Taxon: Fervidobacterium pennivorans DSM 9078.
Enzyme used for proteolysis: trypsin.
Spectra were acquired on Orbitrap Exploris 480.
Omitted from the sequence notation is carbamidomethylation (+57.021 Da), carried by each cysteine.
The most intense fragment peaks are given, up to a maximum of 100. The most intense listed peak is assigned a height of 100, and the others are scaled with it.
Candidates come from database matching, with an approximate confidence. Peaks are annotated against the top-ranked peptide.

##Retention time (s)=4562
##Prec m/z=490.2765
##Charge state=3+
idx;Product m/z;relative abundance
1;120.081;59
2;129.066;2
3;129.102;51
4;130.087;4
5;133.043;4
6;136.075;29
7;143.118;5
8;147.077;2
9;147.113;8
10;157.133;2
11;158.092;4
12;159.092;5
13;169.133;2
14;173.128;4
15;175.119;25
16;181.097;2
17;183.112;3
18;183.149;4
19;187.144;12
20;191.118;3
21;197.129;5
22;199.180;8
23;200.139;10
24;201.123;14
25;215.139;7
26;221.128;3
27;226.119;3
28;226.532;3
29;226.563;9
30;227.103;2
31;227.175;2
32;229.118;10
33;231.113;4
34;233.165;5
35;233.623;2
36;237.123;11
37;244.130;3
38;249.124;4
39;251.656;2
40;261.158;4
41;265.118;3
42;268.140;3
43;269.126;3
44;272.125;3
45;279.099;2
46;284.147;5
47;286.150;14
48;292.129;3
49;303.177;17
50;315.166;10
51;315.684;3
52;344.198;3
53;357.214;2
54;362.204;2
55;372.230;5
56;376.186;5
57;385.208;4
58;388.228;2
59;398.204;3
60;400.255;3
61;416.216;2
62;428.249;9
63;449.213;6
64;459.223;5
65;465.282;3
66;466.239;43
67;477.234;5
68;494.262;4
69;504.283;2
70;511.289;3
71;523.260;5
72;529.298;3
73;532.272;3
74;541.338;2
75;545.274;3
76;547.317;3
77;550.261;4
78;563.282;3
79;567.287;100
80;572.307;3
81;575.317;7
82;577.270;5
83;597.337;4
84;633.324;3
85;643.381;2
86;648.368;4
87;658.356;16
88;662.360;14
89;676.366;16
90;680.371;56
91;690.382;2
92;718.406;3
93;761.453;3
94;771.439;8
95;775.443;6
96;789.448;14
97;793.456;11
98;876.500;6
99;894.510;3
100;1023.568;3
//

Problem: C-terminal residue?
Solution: Residue: arginine (R).

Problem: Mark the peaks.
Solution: 175.12 [y1 +R]; 303.18 [y2 +Q]; 466.24 [y3 +Y]; 233.62 [y3 2+]; 567.29 [y4 +T]; 284.15 [y4 2+]; 680.37 [y5 +L]; 793.46 [y6 +L]; 894.51 [y7 +T]; 200.14 [b2 +AK]; 315.17 [b3 +D]; 428.25 [b4 +I]; 575.32 [b5 +F]; 676.37 [b6 +T]; 789.45 [b7 +L]; 158.09 [y1-NH3]; 286.15 [y2-NH3]; 449.21 [y3-NH3]; 550.26 [y4-NH3]; 662.36 [y5-H2O]; 775.44 [y6-H2O]; 388.23 [y6-H2O 2+]; 876.50 [y7-H2O]; 1023.57 [y8-H2O]; 690.38 [y11-H2O 2+]; 183.11 [b2-NH3]; 658.36 [b6-H2O]; 771.44 [b7-H2O]; 400.26 [a4]; 648.37 [a6]; 761.45 [a7]; 187.14 [internal TL-CO]; 197.13 [internal TL-H2O]; 199.18 [internal LL-CO]; 201.12 [internal DI-CO]; 215.14 [internal TL]; 221.13 [internal FT-CO]; 227.18 [internal LL]; 229.12 [internal DI]; 231.11 [internal FT-H2O]; 233.17 [internal IF-CO]; 237.12 [internal TY-CO]; 244.13 [internal KD]; 249.12 [internal FT]; 261.16 [internal IF]; 265.12 [internal TY]; 292.13 [internal YQ]; 344.20 [internal IFT-H2O]; 357.21 [internal KDI]; 362.20 [internal IFT]; 376.19 [internal DIF]; 477.23 [internal DIFT]; 504.28 [internal KDIF]; 120.08 [F immonium]; 136.08 [Y immonium]

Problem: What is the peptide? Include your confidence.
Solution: AKDIFTLLTYQR, probability 98%

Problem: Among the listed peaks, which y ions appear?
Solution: y1, y2, y3, y4, y5, y6 and y7.

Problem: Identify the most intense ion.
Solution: The ion y4 gives the peak at m/z 567.287; it corresponds to the last 4 residues (TYQR), charge 1+.

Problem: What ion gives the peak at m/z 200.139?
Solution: For m/z 200.139, the assignment is b2: the first 2 residues (AK), charge 1+.